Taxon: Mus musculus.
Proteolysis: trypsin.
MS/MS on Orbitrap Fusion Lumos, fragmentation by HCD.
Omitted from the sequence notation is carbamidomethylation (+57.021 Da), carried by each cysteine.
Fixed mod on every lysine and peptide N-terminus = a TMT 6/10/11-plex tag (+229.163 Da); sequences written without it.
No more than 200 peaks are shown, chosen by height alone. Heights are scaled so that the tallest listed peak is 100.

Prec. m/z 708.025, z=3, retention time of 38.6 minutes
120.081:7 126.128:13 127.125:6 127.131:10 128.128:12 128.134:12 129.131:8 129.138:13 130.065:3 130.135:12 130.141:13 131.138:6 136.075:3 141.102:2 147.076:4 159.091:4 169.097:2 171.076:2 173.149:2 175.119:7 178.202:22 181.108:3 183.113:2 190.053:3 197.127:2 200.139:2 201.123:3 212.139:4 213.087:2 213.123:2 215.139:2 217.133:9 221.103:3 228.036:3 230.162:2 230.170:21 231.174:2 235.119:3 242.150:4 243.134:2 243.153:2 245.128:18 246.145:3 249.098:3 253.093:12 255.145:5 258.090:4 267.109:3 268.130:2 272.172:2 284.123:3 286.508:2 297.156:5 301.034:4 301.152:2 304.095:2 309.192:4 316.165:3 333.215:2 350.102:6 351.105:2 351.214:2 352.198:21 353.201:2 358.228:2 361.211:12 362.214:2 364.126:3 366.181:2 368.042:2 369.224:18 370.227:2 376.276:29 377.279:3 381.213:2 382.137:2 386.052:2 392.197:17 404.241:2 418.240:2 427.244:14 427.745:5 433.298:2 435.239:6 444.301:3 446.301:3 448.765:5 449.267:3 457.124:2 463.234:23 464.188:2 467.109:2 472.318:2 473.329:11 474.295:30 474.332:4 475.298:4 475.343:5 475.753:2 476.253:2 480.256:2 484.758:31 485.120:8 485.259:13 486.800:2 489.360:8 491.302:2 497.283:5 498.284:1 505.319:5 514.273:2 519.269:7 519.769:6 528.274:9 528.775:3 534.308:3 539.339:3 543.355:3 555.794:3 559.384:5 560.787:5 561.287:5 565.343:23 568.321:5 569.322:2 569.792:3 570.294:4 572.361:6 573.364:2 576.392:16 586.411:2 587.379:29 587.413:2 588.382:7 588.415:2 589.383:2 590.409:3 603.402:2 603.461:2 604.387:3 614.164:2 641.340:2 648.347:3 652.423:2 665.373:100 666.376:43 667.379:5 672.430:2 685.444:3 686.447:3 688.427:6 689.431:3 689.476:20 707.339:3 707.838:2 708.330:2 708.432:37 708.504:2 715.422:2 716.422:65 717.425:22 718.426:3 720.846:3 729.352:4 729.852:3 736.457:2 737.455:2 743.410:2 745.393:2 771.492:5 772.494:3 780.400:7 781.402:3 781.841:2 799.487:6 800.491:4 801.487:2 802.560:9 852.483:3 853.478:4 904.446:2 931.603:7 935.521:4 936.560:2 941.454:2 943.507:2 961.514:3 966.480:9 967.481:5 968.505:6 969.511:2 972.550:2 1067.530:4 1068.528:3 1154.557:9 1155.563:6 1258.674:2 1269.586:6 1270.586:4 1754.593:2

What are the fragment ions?
665.373  y6
716.422  b4
666.376  y6 M+1
484.758  b6^2
474.295  b2
587.379  b3
717.425  b4 M+1
230.170  intact tag
352.198  y3-NH3
369.224  y3
427.244  b5^2
130.141  tag reporter
129.138  tag reporter
485.259  b6^2 M+1
126.128  tag reporter
128.134  tag reporter
128.128  tag reporter
361.211  b1
130.135  tag reporter
253.093  internal HD
127.131  tag reporter
1154.557  y10
966.480  y8
528.274  b7^2
129.131  tag reporter
588.382  b3 M+1
175.119  y1
519.269  b7-H2O^2
780.400  y7
127.125  tag reporter
968.505  b6
688.427  a4
1269.586  y11
131.138  tag reporter
519.769  b7-H2O^2 M+1
1155.563  y10 M+1
255.145  y2-NH3
967.481  y8 M+1
427.745  b5^2 M+1
297.156  internal PAQ
559.384  a3
568.321  y5
667.379  y6 M+2
497.283  y4
475.298  b2 M+1
729.352  b10^2
159.091  W immonium
570.294  b8-H2O^2 M+1
1270.586  y11 M+1
1067.530  y9
853.478  b5
729.852  b10^2 M+1
781.402  y7 M+1
648.347  y6-NH3
569.792  b8-H2O^2
267.109  internal EH
284.123  internal DPA
1068.528  y9 M+1
249.098  internal EH-H2O
364.126  internal EHD-H2O
689.431  a4 M+1
446.301  a2
528.775  b7^2 M+1
718.426  b4 M+2
382.137  internal EHD
969.511  b6 M+1
475.753  b6-H2O^2
418.240  b5-H2O^2
272.172  y2
231.174  intact tag M+1
480.256  y4-NH3
213.087  internal DP
362.214  b1 M+1
370.227  y3 M+1
243.134  internal IE
169.097  internal PA
141.102  internal PA-CO
351.214  y3-H2O
589.383  b3 M+2
476.253  b6-H2O^2 M+1
333.215  a1
569.322  y5 M+1
353.201  y3-NH3 M+1
215.139  internal IE-CO
498.284  y4 M+1

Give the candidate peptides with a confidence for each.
{"MLIEHDSTWDPAQPPR": "99%"}

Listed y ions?
y1, y2, y3, y4, y5, y6, y7, y8, y9, y10 and y11.

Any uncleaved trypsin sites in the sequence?
There are none.

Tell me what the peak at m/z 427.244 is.
Peak m/z 427.244 -> b5^2: the first 5 residues (MLIEH), charge 2+.

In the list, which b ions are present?
b1, b2, b3, b4, b5, b6, b7 and b10.